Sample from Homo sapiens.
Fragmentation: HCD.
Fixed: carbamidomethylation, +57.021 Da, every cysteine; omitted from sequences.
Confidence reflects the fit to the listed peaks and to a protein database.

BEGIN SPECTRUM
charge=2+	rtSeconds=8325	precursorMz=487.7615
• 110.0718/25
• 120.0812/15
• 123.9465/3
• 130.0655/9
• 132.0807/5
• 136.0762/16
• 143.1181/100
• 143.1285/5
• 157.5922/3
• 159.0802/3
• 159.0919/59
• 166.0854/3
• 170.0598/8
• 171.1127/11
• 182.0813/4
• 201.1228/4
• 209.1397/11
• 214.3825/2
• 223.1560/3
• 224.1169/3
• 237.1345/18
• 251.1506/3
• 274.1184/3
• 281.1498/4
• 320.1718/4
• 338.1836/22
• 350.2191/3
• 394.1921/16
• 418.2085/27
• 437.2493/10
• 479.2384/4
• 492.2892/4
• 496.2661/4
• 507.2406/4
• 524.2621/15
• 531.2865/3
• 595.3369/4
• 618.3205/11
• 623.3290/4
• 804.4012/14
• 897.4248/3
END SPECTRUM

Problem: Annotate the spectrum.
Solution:
| m/z | ion |
|---|---|
| 182.0813 | y(1) +Y |
| 281.1498 | y(2) +V |
| 418.2085 | y(3) +H |
| 618.3205 | y(5) +SI |
| 804.4012 | y(6) +W |
| 171.1127 | b(2) +GI |
| 143.1181 | a(2) |
| 201.1228 | int SI |
| 209.1397 | int HV-CO |
| 223.1560 | int IH-CO |
| 237.1345 | int HV |
| 251.1506 | int IH |
| 274.1184 | int WS |
| 320.1718 | int SIH-H2O |
| 338.1836 | int SIH |
| 350.2191 | int IHV |
| 437.2493 | int SIHV |
| 524.2621 | int WSIH |
| 110.0718 | imm. H |
| 136.0762 | imm. Y |
| 159.0919 | imm. W |

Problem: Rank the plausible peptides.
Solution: GIWSIHVY
Confidence: 0.99

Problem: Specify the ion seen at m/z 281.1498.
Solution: At m/z 281.1498 the ion is y(2), which denotes the last 2 residues (VY), charge 1+.

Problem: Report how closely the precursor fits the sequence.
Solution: With a calculated m/z of 487.7584, the error comes to +6.5 ppm.

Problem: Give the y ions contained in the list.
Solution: y1, y2, y3, y5 and y6.